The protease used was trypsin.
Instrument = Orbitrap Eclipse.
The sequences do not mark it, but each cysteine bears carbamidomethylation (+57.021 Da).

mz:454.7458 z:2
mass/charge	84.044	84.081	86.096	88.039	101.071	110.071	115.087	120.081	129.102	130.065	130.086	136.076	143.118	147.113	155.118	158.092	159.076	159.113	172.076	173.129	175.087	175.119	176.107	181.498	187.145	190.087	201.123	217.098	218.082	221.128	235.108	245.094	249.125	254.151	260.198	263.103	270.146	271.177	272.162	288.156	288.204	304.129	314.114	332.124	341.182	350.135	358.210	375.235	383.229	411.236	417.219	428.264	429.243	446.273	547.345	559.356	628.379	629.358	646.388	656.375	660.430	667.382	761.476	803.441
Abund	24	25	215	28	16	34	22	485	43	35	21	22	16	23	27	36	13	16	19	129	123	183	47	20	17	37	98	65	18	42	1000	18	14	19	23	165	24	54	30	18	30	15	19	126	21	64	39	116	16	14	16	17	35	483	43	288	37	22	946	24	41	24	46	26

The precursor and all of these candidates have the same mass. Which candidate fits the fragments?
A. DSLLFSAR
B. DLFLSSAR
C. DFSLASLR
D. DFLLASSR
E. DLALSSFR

Option C.

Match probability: 99%
Interpreted peaks: 86.096 -> Imm-L/I, 88.039 -> a(1), 120.081 -> Imm-F, 158.092 -> y(1)-NH3, 159.076 -> internal AS, 173.129 -> internal SL-CO, 175.119 -> y(1), 201.123 -> internal SL, 235.108 -> a(2), 245.094 -> b(2)-H2O, 254.151 -> internal SLA-H2O, 263.103 -> b(2), 271.177 -> y(2)-NH3, 272.162 -> internal SLA, 288.204 -> y(2), 332.124 -> b(3)-H2O, 350.135 -> b(3), 358.210 -> y(3)-NH3, 375.235 -> y(3), 428.264 -> y(4)-H2O, 429.243 -> y(4)-NH3, 446.273 -> y(4), 559.356 -> y(5), 628.379 -> y(6)-H2O, 629.358 -> y(6)-NH3, 646.388 -> y(6)